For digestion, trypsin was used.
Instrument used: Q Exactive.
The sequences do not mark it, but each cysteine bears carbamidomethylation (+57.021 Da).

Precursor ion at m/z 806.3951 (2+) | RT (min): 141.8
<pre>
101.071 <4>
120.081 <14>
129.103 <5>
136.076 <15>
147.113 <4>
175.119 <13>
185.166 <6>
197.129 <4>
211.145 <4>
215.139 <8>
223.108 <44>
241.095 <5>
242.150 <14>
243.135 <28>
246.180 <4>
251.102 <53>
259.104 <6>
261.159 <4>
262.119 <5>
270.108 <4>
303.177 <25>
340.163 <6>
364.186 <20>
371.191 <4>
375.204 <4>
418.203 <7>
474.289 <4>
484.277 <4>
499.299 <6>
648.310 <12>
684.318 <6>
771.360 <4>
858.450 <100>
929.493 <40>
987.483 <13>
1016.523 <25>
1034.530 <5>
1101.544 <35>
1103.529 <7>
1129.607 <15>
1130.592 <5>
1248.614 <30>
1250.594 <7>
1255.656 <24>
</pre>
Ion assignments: y8 = 858.450, b2 = 251.102, a2 = 223.108, y10 = 1101.544, y11 = 1248.614, y3 = 303.177, b3 = 364.186, Imm-Y = 136.076, Imm-F = 120.081, y9 = 987.483, y1 = 175.119, y6 = 648.310, y4 = 418.203, internal FN = 262.119, internal IF = 261.159, internal IFN = 375.204, internal PI = 211.145
Hits:
* SYIFNEPIMVDAGR: 99%
Mods: none
Elemental formula: C72H110N18O22S
Monoisotopic mass: 1610.7763 Da
Cleavages seen: 9 of 13
Neutral mass: 1610.776 Da
Residues the ladder does not order: S1-Y2, P7-I8, M9-V10, A12-G13